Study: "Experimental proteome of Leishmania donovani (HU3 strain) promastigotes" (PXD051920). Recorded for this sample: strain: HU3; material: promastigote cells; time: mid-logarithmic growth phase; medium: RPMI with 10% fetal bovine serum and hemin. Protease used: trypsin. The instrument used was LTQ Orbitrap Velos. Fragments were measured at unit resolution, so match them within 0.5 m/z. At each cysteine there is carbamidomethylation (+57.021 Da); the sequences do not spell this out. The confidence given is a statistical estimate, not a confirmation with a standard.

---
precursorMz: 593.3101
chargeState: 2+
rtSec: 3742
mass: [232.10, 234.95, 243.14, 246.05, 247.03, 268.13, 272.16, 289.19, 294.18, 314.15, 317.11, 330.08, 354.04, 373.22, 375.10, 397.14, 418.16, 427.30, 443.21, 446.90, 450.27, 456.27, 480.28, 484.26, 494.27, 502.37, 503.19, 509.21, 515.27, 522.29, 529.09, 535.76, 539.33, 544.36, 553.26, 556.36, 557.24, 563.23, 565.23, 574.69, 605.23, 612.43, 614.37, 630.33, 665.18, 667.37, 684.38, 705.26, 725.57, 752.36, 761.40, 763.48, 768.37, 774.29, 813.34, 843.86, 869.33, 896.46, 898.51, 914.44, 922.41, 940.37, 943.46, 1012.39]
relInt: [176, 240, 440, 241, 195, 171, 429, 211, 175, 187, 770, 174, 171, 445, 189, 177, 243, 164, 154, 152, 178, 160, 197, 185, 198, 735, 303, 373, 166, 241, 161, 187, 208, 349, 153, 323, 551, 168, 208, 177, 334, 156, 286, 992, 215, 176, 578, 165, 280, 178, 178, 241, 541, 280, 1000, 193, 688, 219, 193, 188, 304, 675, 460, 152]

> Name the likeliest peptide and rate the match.
LEEALQETPR 99%

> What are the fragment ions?
272.16: y2 +PR
373.22: y3 +T
502.37: y4 +E
630.33: y5 +Q
943.46: y8 +EAL
243.14: b2 +LE
443.21: b4 +EA
556.36: b5 +L
684.38: b6 +Q
813.34: b7 +E
914.44: b8 +T
484.26: y4-18
667.37: b6-17
896.46: b8-18
503.19: y4 iso1

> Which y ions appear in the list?
y2, y3, y4, y5 and y8.

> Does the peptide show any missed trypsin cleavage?
The peptide contains none.

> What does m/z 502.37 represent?
You are looking at y4 at m/z 502.37, which corresponds to the last 4 residues (ETPR), charge 1+.

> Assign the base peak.
The ion b7 gives the peak at m/z 813.34; it corresponds to the first 7 residues (LEEALQE), charge 1+.